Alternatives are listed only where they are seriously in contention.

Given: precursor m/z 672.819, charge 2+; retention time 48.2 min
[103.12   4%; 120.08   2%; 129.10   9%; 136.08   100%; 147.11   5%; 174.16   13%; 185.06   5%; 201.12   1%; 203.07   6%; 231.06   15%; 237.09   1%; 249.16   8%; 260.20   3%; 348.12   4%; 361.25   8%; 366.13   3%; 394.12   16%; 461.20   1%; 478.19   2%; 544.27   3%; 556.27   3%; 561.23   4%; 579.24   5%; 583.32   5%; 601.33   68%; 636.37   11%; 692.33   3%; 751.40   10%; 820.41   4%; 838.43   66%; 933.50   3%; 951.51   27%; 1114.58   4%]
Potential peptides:
  DDYLSDFQTLK - 99%
Calculated mass: 1343.6245 Da
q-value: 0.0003
Measured neutral mass: 1343.623 Da
Labelled peaks:
147.11  y1
260.20  y2
361.25  y3
636.37  y5
751.40  y6
838.43  y7
951.51  y8
1114.58  y9
231.06  b2
394.12  b3
129.10  y1-H2O
820.41  y7-H2O
933.50  y8-H2O
203.07  a2
366.13  a3
201.12  LS internal
478.19  SDFQ internal
120.08  immonium F
136.08  immonium Y

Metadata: Cleaved with trypsin.